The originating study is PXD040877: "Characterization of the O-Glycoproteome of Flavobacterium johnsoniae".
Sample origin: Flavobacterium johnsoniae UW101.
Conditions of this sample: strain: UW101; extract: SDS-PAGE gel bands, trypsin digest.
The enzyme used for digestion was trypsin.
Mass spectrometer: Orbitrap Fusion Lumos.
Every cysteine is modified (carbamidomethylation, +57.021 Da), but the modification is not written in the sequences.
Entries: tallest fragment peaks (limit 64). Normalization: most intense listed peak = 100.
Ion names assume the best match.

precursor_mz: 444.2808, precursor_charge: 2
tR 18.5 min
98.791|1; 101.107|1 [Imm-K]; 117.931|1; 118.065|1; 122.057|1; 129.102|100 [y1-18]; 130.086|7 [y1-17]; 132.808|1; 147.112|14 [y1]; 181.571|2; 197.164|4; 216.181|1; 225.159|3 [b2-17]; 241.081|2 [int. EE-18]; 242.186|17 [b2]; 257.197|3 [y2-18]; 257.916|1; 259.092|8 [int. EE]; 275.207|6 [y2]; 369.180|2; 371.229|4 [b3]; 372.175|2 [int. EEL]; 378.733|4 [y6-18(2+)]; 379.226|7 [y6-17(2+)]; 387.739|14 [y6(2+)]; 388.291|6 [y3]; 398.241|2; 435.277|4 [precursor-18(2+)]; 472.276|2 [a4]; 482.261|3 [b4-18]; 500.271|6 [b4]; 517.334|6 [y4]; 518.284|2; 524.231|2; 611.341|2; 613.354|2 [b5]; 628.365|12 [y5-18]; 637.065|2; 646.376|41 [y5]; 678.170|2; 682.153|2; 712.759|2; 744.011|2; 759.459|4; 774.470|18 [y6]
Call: LKEELKK, probability 90%
Modified residues: none
Elemental formula: C40H74N10O12
Monoisotopic mass: 886.5488 Da
Order taken from the database: none